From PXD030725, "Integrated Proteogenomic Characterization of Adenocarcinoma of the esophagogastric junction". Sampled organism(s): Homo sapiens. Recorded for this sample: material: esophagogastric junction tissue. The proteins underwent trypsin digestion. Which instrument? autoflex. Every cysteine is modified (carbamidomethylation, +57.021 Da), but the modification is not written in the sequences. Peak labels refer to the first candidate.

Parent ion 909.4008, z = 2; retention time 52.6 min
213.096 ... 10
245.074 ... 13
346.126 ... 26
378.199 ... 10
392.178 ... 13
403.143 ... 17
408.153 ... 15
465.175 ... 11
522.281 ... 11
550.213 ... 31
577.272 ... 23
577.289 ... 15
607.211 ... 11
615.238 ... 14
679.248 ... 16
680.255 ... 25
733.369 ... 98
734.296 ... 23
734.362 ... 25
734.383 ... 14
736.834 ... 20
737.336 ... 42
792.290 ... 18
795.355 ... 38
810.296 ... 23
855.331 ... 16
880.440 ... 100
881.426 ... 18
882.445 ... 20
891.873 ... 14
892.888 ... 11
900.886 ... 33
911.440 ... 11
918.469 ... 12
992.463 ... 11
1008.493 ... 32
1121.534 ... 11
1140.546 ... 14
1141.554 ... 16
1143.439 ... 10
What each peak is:
mz,ion
213.096,y(2)
245.074,ED internal
346.126,b(3)
403.143,b(4)
408.153,FEM internal
465.175,GFEM internal
550.213,b(5)
577.289,y(5)
679.248,b(6)
733.369,y(7)
736.834,y(13)^2
792.290,b(7)-H2O
810.296,b(7)
880.440,y(8)
900.886,prec-NH3^2
1008.493,y(9)
Possible identities: {"TEDGFEMQFGVNHLGH": "99%"}
PTMs: none | Chemical formula: C79H112N22O26S | Share of listed intensity explained: 54% | Neutral mass: 1816.787 Da | Cleavage: one end was not made by the enzyme | Stretches of unproven order: T1-D3, G10-V11, N12-L14, G15-H16